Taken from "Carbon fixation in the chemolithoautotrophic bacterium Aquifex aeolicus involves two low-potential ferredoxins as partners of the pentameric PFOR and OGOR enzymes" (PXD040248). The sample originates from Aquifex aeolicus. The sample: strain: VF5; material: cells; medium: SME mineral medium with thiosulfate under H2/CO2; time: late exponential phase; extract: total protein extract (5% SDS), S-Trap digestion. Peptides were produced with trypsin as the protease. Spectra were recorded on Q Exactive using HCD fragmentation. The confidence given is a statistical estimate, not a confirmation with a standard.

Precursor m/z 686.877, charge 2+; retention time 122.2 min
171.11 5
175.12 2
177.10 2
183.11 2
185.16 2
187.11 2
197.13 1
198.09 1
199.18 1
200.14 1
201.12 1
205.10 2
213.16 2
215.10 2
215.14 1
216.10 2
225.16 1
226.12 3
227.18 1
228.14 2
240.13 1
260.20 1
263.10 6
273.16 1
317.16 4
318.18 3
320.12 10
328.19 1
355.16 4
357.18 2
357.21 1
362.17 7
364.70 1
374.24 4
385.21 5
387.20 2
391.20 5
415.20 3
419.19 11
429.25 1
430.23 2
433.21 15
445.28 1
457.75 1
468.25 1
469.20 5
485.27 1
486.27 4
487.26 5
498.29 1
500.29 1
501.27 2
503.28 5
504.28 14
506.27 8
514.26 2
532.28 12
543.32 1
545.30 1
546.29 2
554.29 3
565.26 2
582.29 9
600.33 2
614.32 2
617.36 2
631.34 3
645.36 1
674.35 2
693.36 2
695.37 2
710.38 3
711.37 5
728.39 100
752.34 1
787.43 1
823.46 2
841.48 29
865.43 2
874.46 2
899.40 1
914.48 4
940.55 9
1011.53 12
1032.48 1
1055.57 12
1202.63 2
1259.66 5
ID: LGFDVIPQENLK
Est. probability: 99%
Molecular formula: C63H101N15O19 | Theoretical neutral mass: 1371.7398 Da | Bond coverage: 10 of 11 | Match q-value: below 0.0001 | From protein: (R)-citramalate synthase (cimA, O66682) | Protein positions: 257-268 | Organism: Aquifex aeolicus | Residues the ladder does not order: L11-K12
Assigned peaks:
728.39,y6
841.48,y7
433.21,b4
504.28,a5
532.28,b5
1055.57,y9
419.19,internal GFDV
320.12,internal GFD
582.29,internal PQENL
940.55,y8
362.17,internal FDV
263.10,internal FD
469.20,internal PQEN
711.37,y6-NH3
171.11,b2
1259.66,y11
503.28,y4
374.24,y3
355.16,internal PQE
226.12,internal PQ
710.38,y6-H2O
318.18,b3
631.34,y5
415.20,b4-H2O
228.14,internal NL
213.16,internal VI
1202.63,y10
617.36,a6
177.10,internal GF-CO
185.16,internal VI-CO
205.10,internal GF
215.10,internal DV
614.32,y5-NH3
187.11,internal DV-CO
514.26,b5-H2O
357.18,internal ENL
823.46,y7-H2O
645.36,b6
364.70,y6++
328.19,internal DVI
260.20,y2
485.27,y4-H2O
200.14,internal NL-CO
468.25,internal IPQE
357.21,y3-NH3